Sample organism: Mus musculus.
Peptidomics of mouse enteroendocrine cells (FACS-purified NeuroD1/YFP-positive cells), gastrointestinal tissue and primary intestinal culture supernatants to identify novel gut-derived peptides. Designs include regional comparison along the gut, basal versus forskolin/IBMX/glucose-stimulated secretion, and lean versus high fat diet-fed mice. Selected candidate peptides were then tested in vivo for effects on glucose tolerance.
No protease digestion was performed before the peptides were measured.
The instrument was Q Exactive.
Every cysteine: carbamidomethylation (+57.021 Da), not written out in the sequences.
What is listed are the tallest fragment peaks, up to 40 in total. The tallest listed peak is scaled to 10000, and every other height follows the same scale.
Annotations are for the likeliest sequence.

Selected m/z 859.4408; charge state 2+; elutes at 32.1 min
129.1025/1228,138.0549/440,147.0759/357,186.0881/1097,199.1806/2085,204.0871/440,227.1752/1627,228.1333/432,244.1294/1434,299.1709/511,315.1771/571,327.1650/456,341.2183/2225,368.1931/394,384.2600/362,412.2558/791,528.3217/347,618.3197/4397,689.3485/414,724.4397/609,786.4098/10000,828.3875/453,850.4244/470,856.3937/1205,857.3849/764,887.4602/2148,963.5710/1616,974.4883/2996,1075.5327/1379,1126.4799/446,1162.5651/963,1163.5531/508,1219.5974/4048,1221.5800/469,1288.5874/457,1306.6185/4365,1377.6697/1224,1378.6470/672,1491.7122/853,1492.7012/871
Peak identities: NA internal (186.0881) | a2 (199.1806) | b2 (227.1752) | LN internal (228.1333) | LNA internal (299.1709) | b3 (341.2183) | a4 (384.2600) | b4 (412.2558) | y6 (618.3197) | y7 (689.3485) | y8 (786.4098) | parent-H2O++ (850.4244) | y9 (887.4602) | y10 (974.4883) | y11 (1075.5327) | y12 (1162.5651) | y13 (1219.5974) | y14-H2O (1288.5874) | y14 (1306.6185) | y15 (1377.6697) | y16 (1491.7122)
Shortlist:
* LLNASGSTSTPAPSRTAS: high
Modified residues: none
Theoretical neutral mass: 1716.8642 Da
Precursor mass error: +1.6 ppm
Share of listed intensity explained: 76%
Bonds covered: 11 of 17
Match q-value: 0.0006
Protein match: ATP-citrate synthase (Acly, Q91V92)